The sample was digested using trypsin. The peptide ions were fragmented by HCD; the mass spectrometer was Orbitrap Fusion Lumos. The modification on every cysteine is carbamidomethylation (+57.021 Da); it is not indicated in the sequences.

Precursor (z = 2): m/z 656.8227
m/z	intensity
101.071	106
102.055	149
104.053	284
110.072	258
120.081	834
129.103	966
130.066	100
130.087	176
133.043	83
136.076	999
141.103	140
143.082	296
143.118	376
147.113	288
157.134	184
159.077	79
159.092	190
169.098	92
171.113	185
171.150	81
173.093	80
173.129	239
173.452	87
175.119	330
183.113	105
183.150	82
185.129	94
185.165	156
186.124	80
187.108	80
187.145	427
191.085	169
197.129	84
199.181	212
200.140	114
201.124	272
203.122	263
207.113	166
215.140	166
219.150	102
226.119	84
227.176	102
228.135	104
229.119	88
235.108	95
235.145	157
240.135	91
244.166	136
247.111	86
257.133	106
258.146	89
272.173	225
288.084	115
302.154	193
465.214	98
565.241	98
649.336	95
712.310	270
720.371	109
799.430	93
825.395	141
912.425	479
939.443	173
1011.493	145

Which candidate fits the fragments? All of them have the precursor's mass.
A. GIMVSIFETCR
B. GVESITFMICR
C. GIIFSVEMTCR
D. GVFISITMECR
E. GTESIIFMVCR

The answer is A.

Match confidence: almost certain
Interpreted peaks:
- y1, 175.119
- y4, 565.241
- y5, 712.310
- y6, 825.395
- y7, 912.425
- y8, 1011.493
- b2, 171.113
- b3, 302.154
- a2, 143.118
- immonium E, 102.055
- immonium M, 104.053
- immonium F, 120.081
- immonium C(cam), 133.043